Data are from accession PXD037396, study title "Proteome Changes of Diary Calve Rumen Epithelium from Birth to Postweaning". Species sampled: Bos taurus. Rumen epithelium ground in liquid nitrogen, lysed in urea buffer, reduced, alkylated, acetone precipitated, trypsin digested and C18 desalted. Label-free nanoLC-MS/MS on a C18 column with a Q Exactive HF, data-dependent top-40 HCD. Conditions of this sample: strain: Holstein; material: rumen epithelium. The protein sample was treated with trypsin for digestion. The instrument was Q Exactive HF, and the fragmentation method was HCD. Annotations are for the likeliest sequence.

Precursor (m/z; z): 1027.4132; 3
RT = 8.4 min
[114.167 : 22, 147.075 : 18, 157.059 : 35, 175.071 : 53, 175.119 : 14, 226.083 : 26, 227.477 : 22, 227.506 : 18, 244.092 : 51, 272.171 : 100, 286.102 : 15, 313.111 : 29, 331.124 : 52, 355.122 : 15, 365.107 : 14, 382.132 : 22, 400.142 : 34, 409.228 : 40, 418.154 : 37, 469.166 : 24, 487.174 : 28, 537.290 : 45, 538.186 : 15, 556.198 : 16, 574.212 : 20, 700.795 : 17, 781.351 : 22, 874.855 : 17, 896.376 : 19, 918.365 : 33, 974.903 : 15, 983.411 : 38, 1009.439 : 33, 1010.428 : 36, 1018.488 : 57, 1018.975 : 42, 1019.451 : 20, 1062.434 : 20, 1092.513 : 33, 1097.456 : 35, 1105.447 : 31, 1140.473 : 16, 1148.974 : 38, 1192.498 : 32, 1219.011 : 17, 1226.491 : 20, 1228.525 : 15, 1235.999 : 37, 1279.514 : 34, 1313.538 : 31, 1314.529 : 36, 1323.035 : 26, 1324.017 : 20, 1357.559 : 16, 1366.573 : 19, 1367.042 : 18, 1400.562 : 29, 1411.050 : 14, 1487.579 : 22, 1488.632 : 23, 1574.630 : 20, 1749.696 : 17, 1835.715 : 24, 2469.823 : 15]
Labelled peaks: 175.119 y1 +R | 272.171 y2 +P | 409.228 y3 +H | 537.290 y4 +Q | 781.351 y6 +ED | 896.376 y7 +D | 983.411 y8 +S | 1097.456 y9 +N | 1226.491 y10 +E | 1313.538 y11 +S | 1400.562 y12 +S | 700.795 y12²⁺ | 1487.579 y13 +S | 1574.630 y14 +S | 874.855 y16²⁺ +SS | 1835.715 y17 +S | 918.365 y17²⁺ | 974.903 y18²⁺ +L | 1105.447 y21²⁺ +SSS | 1148.974 y22²⁺ +S | 1192.498 y23²⁺ +S | 1235.999 y24²⁺ +S | 1279.514 y25²⁺ +S | 1323.035 y26²⁺ +S | 1366.573 y27²⁺ +S | 175.071 b2 +SS | 1140.473 y22-NH3²⁺ | 1357.559 y27-H2O²⁺ | 157.059 b2-H2O | 244.092 b3-H2O | 331.124 b4-H2O | 418.154 b5-H2O | 1314.529 b15-H2O | 1749.696 b20-H2O | 147.075 a2
Putative IDs: {"SSSSSSSSSSSSSLSSSSSSSENSDEDQHPR": "99%"}
Modifications: none
Calculated monoisotopic mass: 3079.2206 Da
Precursor mass error: -0.9 ppm
Share of listed intensity explained: 62%
Backbone bonds with an ion: 24 of 30
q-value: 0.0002
Source protein: Transmembrane protein 40 (TMEM40, G3X8F9)
Location: 47-77
Species: Bos taurus
Measured neutral mass: 3079.218 Da